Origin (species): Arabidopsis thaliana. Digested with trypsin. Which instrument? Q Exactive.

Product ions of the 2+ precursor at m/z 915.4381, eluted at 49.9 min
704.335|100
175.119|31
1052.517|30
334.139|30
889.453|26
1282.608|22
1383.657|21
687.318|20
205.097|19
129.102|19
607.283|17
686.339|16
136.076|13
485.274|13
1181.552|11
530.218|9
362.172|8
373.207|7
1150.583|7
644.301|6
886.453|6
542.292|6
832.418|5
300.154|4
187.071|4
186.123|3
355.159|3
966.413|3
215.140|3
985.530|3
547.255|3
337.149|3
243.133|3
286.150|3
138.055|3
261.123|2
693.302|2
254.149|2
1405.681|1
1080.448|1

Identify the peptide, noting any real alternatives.
FGELTTEYGKPPGYDR [very strong]

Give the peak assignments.
ion	m/z
imm. Y	136.076
y1+	175.119
internal GK	186.123
internal GE	187.071
b2+	205.097
internal LT	215.140
internal EL	243.133
internal GEL	300.154
b3+	334.139
y5+	607.283
y6+	704.335
y8+	889.453
y9+	1052.517
y10+	1181.552
y11+	1282.608
y12+	1383.657

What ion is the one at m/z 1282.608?
It is y11+ at m/z 1282.608: the last 11 residues (TEYGKPPGYDR), charge 1+.

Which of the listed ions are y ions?
y1, y5, y6, y8, y9, y10, y11 and y12.

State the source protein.
Dolichyl-diphosphooligosaccharide--protein glycosyltransferase subunit STT3B (STT3B, Q9FX21), residues 681 to 696; it is shared, with other genes numbering 1.

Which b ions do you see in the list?
b2 and b3.